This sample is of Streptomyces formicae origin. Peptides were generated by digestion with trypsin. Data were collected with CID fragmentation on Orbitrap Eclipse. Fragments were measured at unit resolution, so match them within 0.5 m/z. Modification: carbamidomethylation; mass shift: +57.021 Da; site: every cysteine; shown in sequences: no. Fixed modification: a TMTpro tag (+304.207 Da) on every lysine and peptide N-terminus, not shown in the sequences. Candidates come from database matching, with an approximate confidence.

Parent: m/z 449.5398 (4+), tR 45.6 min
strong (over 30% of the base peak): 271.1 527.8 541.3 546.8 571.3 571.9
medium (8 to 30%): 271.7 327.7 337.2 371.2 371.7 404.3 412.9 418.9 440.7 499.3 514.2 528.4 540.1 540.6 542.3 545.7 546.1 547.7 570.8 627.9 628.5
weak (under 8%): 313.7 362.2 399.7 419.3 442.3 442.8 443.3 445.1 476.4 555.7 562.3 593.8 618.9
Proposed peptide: VHLSGNKK (99%)
Formula: C62[13C]21H142N16[15N]6O20
Calculated mass: 1794.1297 Da
Matched intensity: 53%
Bonds covered: 6 of 7
Organism: Streptomyces formicae
Precursor neutral mass: 1794.130 Da
Assigned peaks: 271.1 [b2++], 327.7 [b3++], 371.2 [b4++], 399.7 [b5++], 404.3 [b1], 442.3 [y2++], 527.8 [y4++], 541.3 [b2], 542.3 [b2 M+1], 571.3 [y5++], 627.9 [y6++]